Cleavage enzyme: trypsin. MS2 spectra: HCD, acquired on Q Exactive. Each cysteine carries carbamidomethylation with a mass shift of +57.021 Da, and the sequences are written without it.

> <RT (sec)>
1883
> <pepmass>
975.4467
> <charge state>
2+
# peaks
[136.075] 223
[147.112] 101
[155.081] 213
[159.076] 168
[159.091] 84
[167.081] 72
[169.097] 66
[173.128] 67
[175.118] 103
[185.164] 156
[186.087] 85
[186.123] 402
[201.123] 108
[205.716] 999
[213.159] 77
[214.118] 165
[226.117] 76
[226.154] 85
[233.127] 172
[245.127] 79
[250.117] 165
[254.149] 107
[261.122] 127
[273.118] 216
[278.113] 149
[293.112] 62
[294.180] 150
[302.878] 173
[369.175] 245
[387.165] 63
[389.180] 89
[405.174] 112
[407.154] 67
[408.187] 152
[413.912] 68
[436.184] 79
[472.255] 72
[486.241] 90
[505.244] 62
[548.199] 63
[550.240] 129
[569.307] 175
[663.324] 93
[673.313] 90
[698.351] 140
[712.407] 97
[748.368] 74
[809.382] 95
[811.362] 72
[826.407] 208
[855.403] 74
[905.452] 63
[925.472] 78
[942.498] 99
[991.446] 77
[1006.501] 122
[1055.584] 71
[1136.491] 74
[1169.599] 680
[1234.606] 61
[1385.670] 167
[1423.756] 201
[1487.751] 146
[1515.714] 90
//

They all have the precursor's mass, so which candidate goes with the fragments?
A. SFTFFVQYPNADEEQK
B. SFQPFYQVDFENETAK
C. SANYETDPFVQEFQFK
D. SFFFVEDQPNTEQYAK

Candidate C, SANYETDPFVQEFQFK. Matched b and y ions per candidate: 1 for A, 1 for B, 11 for C and 1 for D.

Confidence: 99%
Fragment assignments: 1169.599 y9; 136.075 Y immonium; 273.118 b3; 826.407 y6; 569.307 y4; 159.076 b2; 1385.670 y11; 408.187 a4; 294.180 y2; 698.351 y5; 405.174 int. QEF; 147.112 y1; 809.382 y6-NH3; 436.184 b4; 925.472 y7; 748.368 int. PFVQEF; 472.255 int. PFVQ; 407.154 int. NYE; 387.165 int. QEF-H2O; 548.199 b5-NH3